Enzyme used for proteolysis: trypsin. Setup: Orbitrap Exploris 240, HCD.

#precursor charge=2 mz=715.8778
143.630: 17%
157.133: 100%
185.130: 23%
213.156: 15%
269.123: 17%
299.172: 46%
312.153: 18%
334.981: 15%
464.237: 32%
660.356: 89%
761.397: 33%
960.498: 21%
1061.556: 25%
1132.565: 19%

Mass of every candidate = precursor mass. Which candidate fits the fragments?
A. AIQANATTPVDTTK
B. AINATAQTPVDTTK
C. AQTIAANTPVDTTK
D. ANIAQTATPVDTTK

The answer is B.

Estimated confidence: near certain
Fragment annotation: {"157.13": "a2", "185.13": "b2", "299.17": "b3", "312.15": "PVD internal", "464.24": "y4", "660.36": "y6", "761.40": "y7", "960.50": "y9", "1061.56": "y10", "1132.57": "y11"}